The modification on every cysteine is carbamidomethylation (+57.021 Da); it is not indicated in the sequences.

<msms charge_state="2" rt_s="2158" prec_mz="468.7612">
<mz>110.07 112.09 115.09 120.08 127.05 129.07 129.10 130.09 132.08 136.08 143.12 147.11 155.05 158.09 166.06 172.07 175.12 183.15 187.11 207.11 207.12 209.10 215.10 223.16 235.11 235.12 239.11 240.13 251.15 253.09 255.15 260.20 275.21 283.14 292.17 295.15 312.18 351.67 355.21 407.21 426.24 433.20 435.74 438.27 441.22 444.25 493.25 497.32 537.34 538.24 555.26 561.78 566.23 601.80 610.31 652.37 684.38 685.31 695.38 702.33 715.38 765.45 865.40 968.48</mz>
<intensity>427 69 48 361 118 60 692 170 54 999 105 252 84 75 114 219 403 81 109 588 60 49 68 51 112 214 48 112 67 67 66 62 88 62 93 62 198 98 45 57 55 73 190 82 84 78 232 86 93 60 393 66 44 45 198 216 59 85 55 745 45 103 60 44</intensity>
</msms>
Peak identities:
ion	m/z
y1-18	129.10
y1-17	130.09
imm(Y)	136.08
y1	147.11
b2-17	155.05
b2	172.07
y2	275.21
y3	438.27
y4	537.34
y5	652.37
y6	765.45
Possible sequences:
1. GNIDVYKK (prob. 99%)
Chemical formula: C42H69N11O13
Monoisotopic mass: 935.5076 Da
Precursor error: +0.2 ppm
Intensity explained: 30%
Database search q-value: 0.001
Precursor neutral mass: 935.508 Da

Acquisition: Protease used: trypsin. For these measurements the instrument was Orbitrap Exploris 480 and fragmentation was done by HCD.